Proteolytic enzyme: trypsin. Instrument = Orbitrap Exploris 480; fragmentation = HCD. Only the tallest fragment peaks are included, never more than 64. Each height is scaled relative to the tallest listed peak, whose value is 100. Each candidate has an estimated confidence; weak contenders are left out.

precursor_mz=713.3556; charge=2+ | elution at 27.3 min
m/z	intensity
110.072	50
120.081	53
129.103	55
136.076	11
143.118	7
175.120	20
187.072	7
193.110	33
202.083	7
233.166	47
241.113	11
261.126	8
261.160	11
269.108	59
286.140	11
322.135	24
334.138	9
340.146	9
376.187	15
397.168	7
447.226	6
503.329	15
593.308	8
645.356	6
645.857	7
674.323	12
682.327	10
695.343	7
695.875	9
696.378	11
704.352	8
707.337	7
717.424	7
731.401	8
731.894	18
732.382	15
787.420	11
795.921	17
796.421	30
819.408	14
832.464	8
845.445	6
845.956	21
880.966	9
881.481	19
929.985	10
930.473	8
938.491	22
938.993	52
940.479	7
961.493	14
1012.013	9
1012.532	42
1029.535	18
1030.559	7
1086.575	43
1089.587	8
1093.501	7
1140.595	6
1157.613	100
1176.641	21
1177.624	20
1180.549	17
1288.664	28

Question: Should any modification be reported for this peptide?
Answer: Negative.

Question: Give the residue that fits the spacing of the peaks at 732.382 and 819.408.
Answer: They sit 87.026 apart, and that matches serine (S) (residue mass 87.032).

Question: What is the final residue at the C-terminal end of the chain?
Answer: Arginine, i.e. R.

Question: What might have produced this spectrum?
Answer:
* HMAGPLSGLSGGWR - 90%

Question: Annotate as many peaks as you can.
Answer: imm H (110.072), y1 (175.120), internal SGG (202.083), a2 (241.113), b2 (269.108), b3-H2O (322.135), b3 (340.146), b8^2+ (376.187), b4 (397.168), parent-H2O^2+ (704.352), y7 (732.382), y8 (819.408), y10-NH3 (1012.532), y11 (1086.575), y12-NH3 (1140.595), y12 (1157.613), y13 (1288.664)

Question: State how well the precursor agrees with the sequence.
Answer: With a calculated m/z of 713.3564, the error comes to -1.2 ppm.

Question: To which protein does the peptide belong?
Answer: ABC transporter ATP-binding protein (C3Y92_13575, A0A4P6HLX5, Solidesulfovibrio carbinolicus), residues 149 to 162.

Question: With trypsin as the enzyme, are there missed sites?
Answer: It has none.

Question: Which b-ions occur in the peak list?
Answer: b2, b3, b4 and b8.